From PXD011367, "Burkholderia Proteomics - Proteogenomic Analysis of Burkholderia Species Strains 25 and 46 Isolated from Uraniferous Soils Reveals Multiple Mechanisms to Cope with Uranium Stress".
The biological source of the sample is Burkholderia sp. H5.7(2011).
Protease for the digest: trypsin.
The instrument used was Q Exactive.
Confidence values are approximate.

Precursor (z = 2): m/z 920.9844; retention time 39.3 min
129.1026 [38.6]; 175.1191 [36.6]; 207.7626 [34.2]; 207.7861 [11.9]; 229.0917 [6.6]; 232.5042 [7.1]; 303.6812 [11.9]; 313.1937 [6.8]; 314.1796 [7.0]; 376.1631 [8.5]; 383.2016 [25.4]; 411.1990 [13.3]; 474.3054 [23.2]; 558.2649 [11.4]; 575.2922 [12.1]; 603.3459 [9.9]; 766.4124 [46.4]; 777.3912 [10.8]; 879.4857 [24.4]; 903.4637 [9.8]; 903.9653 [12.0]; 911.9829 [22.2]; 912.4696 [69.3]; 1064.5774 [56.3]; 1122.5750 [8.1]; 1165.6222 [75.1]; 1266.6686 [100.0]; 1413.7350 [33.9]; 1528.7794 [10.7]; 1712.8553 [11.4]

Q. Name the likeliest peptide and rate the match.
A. KANNFTTGQIYESVIR 0.99

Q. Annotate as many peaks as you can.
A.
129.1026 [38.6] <none>; 175.1191 [36.6] <y1>; 207.7626 [34.2] <none>; 207.7861 [11.9] <none>; 229.0917 [6.6] <internal-NN>; 232.5042 [7.1] <none>; 303.6812 [11.9] <none>; 313.1937 [6.8] <none>; 314.1796 [7.0] <b3>; 376.1631 [8.5] <internal-NNF>; 383.2016 [25.4] <none>; 411.1990 [13.3] <b4-NH3>; 474.3054 [23.2] <y4>; 558.2649 [11.4] <b5-NH3>; 575.2922 [12.1] <b5>; 603.3459 [9.9] <y5>; 766.4124 [46.4] <y6>; 777.3912 [10.8] <b7>; 879.4857 [24.4] <y7>; 903.4637 [9.8] <none>; 903.9653 [12.0] <none>; 911.9829 [22.2] <parent-H2O 2+>; 912.4696 [69.3] <parent-NH3 2+>; 1064.5774 [56.3] <y9>; 1122.5750 [8.1] <none>; 1165.6222 [75.1] <y10>; 1266.6686 [100.0] <y11>; 1413.7350 [33.9] <y12>; 1528.7794 [10.7] <none>; 1712.8553 [11.4] <y15>